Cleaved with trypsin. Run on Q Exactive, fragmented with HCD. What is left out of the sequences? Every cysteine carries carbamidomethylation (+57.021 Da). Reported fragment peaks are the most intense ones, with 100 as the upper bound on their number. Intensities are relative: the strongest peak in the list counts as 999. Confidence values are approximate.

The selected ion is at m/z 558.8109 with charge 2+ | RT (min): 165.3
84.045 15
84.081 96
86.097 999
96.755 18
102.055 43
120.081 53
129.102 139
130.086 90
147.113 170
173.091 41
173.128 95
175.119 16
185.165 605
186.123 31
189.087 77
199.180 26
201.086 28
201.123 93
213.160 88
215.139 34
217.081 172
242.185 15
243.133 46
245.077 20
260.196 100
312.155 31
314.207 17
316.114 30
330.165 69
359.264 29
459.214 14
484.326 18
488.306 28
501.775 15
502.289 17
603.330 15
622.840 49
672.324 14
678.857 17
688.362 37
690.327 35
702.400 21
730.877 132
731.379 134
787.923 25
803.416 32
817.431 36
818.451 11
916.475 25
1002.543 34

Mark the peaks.
147.113 = y1 +K | 260.196 = y2 +L | 690.327 = y6 | 803.416 = y7 +I | 201.123 = b2 +SL | 314.207 = b3 +I | 129.102 = y1-H2O | 130.086 = y1-NH3 | 242.185 = y2-H2O | 672.324 = y6-H2O | 173.128 = a2 | 215.139 = internal-IE-CO | 217.081 = internal-ED-CO | 243.133 = internal-IE | 245.077 = internal-ED | 316.114 = internal-EGE | 84.045 = imm(E-H2O) | 84.081 = imm(K-NH3) | 86.097 = imm(L/I) | 102.055 = imm(E)

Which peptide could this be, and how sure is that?
SLIIEGEDLK
Certainty: 0.99
Other candidates: none in contention
Probably mixed in: VISELEGKDVDEVIK (3+), giving 213.160 = b2 | 359.264 = y3 | 488.306 = y4 | 603.330 = y5 | 702.400 = y6 | 817.431 = y7 | 1002.543 = y9